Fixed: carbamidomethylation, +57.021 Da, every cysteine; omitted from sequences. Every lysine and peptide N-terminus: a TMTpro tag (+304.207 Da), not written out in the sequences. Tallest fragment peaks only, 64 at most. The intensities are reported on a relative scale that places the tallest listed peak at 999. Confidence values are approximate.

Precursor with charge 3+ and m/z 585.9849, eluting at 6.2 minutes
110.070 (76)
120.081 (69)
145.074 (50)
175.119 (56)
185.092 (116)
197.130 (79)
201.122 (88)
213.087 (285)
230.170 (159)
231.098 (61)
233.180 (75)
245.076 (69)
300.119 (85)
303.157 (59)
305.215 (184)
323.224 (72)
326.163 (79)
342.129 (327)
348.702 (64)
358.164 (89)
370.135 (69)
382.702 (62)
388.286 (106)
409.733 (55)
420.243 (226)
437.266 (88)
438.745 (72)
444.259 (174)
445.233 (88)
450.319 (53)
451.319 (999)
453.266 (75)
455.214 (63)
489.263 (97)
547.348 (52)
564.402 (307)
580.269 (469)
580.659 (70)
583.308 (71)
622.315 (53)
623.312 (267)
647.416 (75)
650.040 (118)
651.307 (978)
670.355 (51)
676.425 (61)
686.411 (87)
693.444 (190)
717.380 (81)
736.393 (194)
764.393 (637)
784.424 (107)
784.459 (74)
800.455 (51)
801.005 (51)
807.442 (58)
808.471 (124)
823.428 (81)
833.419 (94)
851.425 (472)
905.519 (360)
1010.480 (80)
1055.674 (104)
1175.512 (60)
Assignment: DCALSPDELK
ID confidence: 99%
Mods: only the fixed ones
Calculated monoisotopic mass: 1754.9370 Da
Matched intensity: 70%
From protein: Mitochondrial Rho GTPase 1 (RHOT1, Q8IXI2)
Protein positions: 321-330
Residues the ladder does not order: none
Ions assigned:
185.092  int SP
201.122  int LS
213.087  int PD
245.076  int DE
300.119  int SPD
305.215  cleaved tag
342.129  int PDE
420.243  b1
444.259  y5-H2O^2
451.319  y1
453.266  y5^2
455.214  int PDEL
564.402  y2
580.269  b2
623.312  a3
651.307  b3
676.425  y3-NH3
693.444  y3
736.393  a4
764.393  b4
808.471  y4
823.428  a5
833.419  b5-H2O
851.425  b5
905.519  y5

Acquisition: Taxon: Homo sapiens. Conditions of this sample: run type: fraction series; material: spinal cord tissue; extract: high-pH reversed-phase peptide fraction; fraction: 57. The digestion used trypsin. The instrument in this experiment was Orbitrap Astral; ions were fragmented by HCD.